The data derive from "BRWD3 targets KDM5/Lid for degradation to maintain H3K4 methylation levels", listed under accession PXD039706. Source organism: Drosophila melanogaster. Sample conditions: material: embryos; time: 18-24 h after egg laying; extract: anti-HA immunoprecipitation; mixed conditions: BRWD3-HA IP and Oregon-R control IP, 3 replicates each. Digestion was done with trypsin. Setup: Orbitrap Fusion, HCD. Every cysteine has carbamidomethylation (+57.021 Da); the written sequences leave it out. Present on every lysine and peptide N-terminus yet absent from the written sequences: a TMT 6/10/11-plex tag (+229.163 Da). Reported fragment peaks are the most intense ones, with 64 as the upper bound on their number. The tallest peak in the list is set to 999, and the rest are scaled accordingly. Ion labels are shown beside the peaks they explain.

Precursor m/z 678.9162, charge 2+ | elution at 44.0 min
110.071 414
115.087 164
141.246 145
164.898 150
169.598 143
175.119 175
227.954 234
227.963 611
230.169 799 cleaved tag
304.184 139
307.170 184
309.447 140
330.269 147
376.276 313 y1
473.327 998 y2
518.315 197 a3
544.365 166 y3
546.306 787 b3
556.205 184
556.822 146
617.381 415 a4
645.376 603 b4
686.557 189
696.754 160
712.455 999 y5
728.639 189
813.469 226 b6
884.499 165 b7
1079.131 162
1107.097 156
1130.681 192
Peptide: TTNVPAAPK - 99%
Modified residues: only the fixed ones
Molecular formula: C55[13C]8H107N13[15N]2O17
Calculated mass: 1355.8178 Da
Error: +0.0 ppm
Bond coverage: 5 of 8
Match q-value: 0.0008
Species: Drosophila melanogaster
Stretches of unproven order: T1-N3, P5-A6